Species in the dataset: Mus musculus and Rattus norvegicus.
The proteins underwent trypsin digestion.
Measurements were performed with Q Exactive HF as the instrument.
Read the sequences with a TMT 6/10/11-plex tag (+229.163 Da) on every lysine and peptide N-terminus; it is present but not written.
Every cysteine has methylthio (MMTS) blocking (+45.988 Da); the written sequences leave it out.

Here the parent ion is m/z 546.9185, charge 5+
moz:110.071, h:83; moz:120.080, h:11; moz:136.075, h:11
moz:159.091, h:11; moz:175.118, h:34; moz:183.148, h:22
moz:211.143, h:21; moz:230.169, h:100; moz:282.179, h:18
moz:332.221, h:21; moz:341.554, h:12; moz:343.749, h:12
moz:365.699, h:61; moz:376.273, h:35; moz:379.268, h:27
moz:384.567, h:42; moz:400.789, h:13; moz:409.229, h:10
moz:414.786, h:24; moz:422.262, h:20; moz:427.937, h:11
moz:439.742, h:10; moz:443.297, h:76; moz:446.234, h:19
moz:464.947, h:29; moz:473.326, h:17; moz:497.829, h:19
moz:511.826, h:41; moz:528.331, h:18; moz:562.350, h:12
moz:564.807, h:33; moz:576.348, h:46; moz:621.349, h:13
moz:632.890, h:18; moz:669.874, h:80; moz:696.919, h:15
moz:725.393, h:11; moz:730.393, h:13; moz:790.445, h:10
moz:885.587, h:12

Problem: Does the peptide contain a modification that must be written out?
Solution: No reportable modification.

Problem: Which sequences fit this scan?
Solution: KVAAGHELQPLAIVDQRPSSR (confidence 99%)

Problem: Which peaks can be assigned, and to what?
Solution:
110.07: H immonium
175.12: y1
183.15: internal-PL-CO
211.14: internal-PL
230.17: whole tag
282.18: internal-PLA
341.55: b6+++
343.75: b2++
365.70: y6++
379.27: b3++
384.57: b7+++
414.79: b4++
422.26: b8+++
443.30: b5++
446.23: y4
464.95: b9+++
511.83: b6++
564.81: y10++
576.35: b7++
621.35: y11++
632.89: b8++
669.87: y12++
696.92: b9++
725.39: y13-NH3++
730.39: y6
790.45: y14++
885.59: b5

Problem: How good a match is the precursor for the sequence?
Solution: The mass error is -5.3 ppm, as the calculated m/z is 546.9214.